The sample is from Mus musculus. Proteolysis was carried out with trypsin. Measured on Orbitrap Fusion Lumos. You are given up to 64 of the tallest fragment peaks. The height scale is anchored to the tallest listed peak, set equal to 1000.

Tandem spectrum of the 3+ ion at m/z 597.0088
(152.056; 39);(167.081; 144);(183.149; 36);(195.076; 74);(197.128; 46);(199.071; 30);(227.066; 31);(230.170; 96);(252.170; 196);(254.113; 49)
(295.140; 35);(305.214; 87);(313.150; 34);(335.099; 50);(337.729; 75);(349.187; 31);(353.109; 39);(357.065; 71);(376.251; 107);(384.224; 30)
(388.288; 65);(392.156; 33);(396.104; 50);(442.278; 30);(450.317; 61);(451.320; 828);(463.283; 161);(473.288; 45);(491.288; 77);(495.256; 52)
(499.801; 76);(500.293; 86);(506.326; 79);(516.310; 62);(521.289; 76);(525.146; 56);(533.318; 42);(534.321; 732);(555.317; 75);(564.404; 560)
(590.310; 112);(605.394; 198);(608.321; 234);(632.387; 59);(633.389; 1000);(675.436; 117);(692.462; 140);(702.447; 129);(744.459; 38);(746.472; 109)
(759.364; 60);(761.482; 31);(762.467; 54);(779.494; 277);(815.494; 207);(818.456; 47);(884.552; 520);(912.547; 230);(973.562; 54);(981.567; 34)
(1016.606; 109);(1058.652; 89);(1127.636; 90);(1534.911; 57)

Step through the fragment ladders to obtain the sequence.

At charge 3+, a precursor m/z of 597.0088 gives a neutral mass of 1788.005 Da.

y ladder from the C-terminus, baseline water + proton = 19.018:
y1 451.320: +432.302 = K(+304.21)
y2 564.404: +113.084 = L/I
y3 692.462: +128.058 = Q
y4 779.494: +87.032 = S
Delta mass, final y ion to intact peptide (MH+): 1009.52 = residues not identified by this step

With a proton (1.007) as the starting point, the b ladder from the N-terminus reads:
b1 376.251: +375.244 = A with the terminal +304.21
b2 463.283: +87.032 = S
b3 534.321: +71.038 = A
b4 633.389: +99.068 = V
b5 746.472: +113.083 = L/I

Between the cleavages of b 746.472 and y 779.494, by the precursor mass: 264.05 = residues not identified by this step

The steps fix [+304.2071]-ASAVL<gap 264.05>SQLK[+304.2071], where a mass stands for residues that they leave open. Read L as L or I.

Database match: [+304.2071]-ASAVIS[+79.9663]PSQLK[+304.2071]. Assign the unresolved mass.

264.05 = S[+79.9663]P (calculated 264.051)
Calculated mass 1788.004 Da; observed 1788.005 Da.

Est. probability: 99%
Peak identities:
m/z 633.389: b_4
m/z 451.320: y_1
m/z 534.321: b_3
m/z 564.404: y_2
m/z 779.494: y_4
m/z 912.547: b_7-H3PO4
m/z 815.494: b_6-H3PO4
m/z 605.394: a_4
m/z 463.283: b_2
m/z 692.462: y_3
m/z 675.436: y_3-NH3
m/z 746.472: b_5
m/z 376.251: b_1
m/z 1127.636: b_9-H3PO4
m/z 1058.652: y_7-H3PO4
m/z 305.214: cleaved tag
m/z 506.326: a_3
m/z 516.310: b_3-H2O
m/z 762.467: y_4-NH3
m/z 473.288: y_6-H3PO4++
m/z 295.140: PSQ-H2O internal
m/z 313.150: PSQ internal
m/z 761.482: y_4-H2O